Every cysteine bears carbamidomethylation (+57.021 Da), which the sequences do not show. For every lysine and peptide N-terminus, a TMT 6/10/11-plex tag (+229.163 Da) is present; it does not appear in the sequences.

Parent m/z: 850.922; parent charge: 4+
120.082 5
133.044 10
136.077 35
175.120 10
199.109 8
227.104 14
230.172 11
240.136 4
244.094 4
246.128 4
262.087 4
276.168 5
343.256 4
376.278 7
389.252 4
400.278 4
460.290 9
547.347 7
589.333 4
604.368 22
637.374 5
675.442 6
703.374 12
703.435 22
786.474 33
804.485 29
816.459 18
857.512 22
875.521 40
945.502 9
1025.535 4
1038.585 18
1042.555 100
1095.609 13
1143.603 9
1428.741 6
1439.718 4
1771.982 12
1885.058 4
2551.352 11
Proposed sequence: LGFGVTAYGCTTCIGNAGDLTPELNEAITR (prob. 0.99)
Modified residues: only the fixed ones
Elemental formula: C143[13C]4H235N38[15N]O49S2
Intensity explained: 92%
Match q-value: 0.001
Neutral mass: 3399.659 Da
Peak assignments: {"1042.555": "y9", "875.521": "b7", "136.077": "imm Y", "786.474": "b6-18", "804.485": "b6", "604.368": "b4", "703.435": "b5", "857.512": "b7-18", "1038.585": "b8", "816.459": "y7", "227.104": "PE internal", "1095.609": "b9", "703.374": "y6", "230.172": "whole tag", "133.044": "imm C(cam)", "175.120": "y1", "460.290": "y4", "945.502": "y8", "1143.603": "y10", "199.109": "TP internal", "547.347": "b3", "675.442": "a5", "1428.741": "y13", "276.168": "y2", "120.082": "imm F", "244.094": "NE internal", "589.333": "y5", "343.256": "b1", "1439.718": "b12-18", "400.278": "b2", "1025.535": "y9-17", "389.252": "y3", "262.087": "CT internal"}

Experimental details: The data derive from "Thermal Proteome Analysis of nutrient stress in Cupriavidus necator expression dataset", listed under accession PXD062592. Species sampled: Cupriavidus necator H16. The study examines how Cupriavidus necator H16 responds to nitrogen limitation, which induces PHA bioplastic production. Cells were grown 48 h in minimal gluconate medium with full or limited ammonium. They were compared by expression proteomics and by TMT-labelled thermal proteome profiling of intact cells across a heat gradient. The digest was prepared with trypsin. Instrument | Q Exactive. These are deconvoluted peaks, so an ion of higher charge, the precursor included, can appear at its 1+ m/z.